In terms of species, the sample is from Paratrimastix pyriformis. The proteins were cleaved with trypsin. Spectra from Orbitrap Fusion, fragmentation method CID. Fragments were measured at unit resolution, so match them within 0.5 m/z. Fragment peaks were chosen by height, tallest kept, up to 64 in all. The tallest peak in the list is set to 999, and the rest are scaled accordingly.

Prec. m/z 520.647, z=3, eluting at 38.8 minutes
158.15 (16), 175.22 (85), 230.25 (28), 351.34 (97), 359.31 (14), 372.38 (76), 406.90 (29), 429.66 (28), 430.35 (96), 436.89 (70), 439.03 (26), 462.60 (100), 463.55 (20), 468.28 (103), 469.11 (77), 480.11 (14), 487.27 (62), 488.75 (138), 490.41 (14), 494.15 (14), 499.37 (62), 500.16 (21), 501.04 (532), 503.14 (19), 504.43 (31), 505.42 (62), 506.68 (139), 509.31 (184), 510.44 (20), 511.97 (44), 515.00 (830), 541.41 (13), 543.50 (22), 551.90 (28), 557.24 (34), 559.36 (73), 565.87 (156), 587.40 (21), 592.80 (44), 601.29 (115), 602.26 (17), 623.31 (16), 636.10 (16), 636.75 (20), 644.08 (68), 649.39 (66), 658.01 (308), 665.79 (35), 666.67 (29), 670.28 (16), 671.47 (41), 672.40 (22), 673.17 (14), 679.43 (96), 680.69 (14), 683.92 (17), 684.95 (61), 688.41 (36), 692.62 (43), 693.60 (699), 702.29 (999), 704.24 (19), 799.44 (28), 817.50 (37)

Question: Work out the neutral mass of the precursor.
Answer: It is 1558.919 Da, since (m/z − 1.00728) × 3 gives that value.

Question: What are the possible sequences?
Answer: (+229.16)-K(+229.16)REEEALAR
Confidence in the match: firm, 99%

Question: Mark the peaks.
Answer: y1 at 175.22, y4 at 430.35, y8++ at 487.27, b4++ at 501.04, p-H2O+++ at 515.00, y5 at 559.36, b5++ at 565.87, b1 at 587.40, b6++ at 601.29, b7++ at 658.01, y6 at 688.41, b8++ at 693.60, y7 at 817.50

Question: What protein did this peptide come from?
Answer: Clu domain-containing protein (PAPYR_4620, A0ABQ8UJD3), residues 795 to 803.

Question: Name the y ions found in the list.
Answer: y1, y4, y5, y6, y7 and y8.

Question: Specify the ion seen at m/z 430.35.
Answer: mz=430.35; ion=y4; description=the last 4 residues (ALAR), charge 1+

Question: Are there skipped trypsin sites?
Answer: 2; cleavage was missed after K1 and R2.